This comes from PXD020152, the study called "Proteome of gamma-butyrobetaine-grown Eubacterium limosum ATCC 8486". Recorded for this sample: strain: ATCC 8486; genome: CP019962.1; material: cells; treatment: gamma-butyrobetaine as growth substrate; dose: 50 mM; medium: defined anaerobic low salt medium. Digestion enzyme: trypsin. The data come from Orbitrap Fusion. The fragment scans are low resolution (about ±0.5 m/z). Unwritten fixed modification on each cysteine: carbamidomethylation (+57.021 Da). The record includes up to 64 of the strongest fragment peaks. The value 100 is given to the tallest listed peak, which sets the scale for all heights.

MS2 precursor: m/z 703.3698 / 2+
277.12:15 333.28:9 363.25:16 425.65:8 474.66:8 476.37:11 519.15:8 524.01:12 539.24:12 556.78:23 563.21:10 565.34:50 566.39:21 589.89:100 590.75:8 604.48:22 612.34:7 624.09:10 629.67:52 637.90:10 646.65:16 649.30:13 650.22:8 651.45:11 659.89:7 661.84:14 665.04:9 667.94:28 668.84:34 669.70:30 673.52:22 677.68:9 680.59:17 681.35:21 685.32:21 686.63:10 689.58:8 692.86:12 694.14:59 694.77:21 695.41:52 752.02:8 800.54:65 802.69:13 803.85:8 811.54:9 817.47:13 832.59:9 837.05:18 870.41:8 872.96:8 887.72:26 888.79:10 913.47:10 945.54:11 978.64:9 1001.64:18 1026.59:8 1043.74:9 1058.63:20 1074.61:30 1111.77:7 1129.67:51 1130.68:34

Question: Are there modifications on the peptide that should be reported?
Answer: No, there is none to report.

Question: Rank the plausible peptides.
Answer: LYAGNSPVQLTDK
P(correct): 99%

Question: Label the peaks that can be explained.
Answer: 277.12 (b(2)) | 363.25 (y(3)) | 476.37 (y(4)) | 565.34 (y(11)++) | 604.48 (y(5)) | 685.32 (b(7)-H2O) | 694.14 (precursor-H2O++) | 800.54 (y(7)) | 870.41 (y(8)-NH3) | 913.47 (b(9)-NH3) | 1001.64 (y(9)) | 1026.59 (b(10)-NH3) | 1043.74 (b(10)) | 1058.63 (y(10)) | 1111.77 (y(11)-H2O) | 1129.67 (y(11)) | 1130.68 (y(11) iso1)

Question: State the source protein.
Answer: Transcription termination factor Rho (rho, A0AAC9QTK4), residues 581 to 593.

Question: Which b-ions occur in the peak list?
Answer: b2 and b10.